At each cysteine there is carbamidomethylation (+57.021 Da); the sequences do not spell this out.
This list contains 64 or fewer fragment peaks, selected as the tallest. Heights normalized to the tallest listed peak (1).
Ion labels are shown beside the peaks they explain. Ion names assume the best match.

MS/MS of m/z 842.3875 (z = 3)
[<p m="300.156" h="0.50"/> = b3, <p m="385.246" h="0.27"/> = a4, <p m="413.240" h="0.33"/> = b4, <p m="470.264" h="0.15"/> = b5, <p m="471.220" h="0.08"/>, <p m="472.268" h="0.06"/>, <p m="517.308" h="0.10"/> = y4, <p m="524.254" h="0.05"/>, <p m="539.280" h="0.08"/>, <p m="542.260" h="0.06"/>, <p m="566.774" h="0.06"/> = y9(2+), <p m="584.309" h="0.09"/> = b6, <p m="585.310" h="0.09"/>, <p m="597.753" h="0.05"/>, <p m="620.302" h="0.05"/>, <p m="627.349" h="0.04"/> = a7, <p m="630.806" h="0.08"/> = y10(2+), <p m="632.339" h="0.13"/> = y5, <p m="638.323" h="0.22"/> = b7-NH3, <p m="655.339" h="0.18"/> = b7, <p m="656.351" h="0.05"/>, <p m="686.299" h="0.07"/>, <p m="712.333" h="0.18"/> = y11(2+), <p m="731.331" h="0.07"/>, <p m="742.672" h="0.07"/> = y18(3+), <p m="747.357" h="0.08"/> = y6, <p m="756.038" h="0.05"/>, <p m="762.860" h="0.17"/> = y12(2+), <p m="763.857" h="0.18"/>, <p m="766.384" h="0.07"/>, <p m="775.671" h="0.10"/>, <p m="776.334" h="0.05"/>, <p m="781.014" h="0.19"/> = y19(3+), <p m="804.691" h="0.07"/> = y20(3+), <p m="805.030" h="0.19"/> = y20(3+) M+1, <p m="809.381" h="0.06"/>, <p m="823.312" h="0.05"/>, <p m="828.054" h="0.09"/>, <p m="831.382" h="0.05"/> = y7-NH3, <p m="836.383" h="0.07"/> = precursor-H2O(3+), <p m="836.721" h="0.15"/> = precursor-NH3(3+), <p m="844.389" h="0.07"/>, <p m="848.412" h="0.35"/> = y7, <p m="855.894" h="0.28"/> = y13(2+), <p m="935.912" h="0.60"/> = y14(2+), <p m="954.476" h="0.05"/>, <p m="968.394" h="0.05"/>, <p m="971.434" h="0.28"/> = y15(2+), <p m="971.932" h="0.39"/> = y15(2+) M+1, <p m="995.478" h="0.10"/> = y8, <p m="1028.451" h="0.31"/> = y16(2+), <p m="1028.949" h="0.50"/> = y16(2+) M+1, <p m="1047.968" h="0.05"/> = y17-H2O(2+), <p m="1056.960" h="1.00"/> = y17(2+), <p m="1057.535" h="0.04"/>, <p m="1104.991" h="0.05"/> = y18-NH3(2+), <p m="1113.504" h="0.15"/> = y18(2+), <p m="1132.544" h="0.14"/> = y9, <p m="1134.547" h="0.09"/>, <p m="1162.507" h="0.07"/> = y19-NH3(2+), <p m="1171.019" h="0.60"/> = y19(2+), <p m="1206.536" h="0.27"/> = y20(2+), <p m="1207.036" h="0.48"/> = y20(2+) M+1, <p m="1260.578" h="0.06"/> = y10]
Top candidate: IADLGNACWTYQHFTDDIQTR - 99%
Elemental formula: C110H161N31O36S | Share of listed intensity explained: 85% | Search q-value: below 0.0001 | Observed mass: 2524.141 Da | Order not fixed by the main ion series: I18-R21

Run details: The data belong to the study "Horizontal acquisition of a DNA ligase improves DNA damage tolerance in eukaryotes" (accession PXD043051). Sample origin: Adineta vaga. The sample: material: whole animal soluble protein extract. Proteolysis: trypsin. Mass spectrometer used: timsTOF Pro.